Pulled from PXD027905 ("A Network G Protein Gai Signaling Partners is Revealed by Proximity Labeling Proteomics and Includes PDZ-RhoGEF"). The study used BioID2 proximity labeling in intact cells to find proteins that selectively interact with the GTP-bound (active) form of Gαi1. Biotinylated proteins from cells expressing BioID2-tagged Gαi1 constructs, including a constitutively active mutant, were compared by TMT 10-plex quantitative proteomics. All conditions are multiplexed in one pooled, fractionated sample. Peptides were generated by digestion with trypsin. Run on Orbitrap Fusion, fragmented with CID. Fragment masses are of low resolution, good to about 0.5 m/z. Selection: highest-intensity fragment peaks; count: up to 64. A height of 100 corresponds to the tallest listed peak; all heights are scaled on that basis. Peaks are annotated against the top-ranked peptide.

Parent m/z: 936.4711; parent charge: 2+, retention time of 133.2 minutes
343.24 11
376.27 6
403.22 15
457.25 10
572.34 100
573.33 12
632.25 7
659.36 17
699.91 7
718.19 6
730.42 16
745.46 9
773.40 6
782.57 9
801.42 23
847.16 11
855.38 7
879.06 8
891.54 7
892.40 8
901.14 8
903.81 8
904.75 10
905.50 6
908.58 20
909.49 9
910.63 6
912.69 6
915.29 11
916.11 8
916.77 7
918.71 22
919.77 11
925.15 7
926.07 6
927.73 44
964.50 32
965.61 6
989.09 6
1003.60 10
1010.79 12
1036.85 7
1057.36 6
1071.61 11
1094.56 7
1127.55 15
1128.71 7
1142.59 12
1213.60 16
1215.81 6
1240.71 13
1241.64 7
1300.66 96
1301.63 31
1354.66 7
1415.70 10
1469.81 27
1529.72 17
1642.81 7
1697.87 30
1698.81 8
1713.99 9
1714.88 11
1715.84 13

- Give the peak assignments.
  343.24 b1+ | 403.22 y3+ | 457.25 b2+ | 572.34 b3+ | 573.33 b3+ iso1 | 632.25 y5+ | 659.36 b4+ | 730.42 b5+ | 745.46 y6+ | 773.40 a6+ | 801.42 b6+ | 891.54 y7-NH3+ | 908.58 y7+ | 909.49 y7+ iso1 | 927.73 precursor-H2O++ | 964.50 b7+ | 965.61 b7+ iso1 | 1071.61 y8+ | 1127.55 b8+ | 1128.71 b8+ iso1 | 1142.59 y9+ | 1213.60 y10+ | 1240.71 b9+ | 1241.64 b9+ iso1 | 1300.66 y11+ | 1301.63 y11+ iso1 | 1354.66 b10+ | 1415.70 y12+ | 1469.81 b11+ | 1529.72 y13+ | 1697.87 b13+ | 1698.81 b13+ iso1

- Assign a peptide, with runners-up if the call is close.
  (tmt)-LNDSAAYYLNDLDR [0.99]

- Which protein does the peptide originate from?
  Guanine nucleotide-binding protein G(t) subunit alpha-3 (GNAT3, A8MTJ3), residues 148 to 161 (not unique: other genes encoding it, 1).

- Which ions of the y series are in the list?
  y3, y5, y6, y7, y8, y9, y10, y11, y12 and y13.

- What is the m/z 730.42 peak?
  m/z 730.42 is identified as b5+, representing the first 5 residues (LNDSA), charge 1+.

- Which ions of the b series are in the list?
  b1, b2, b3, b4, b5, b6, b7, b8, b9, b10, b11 and b13.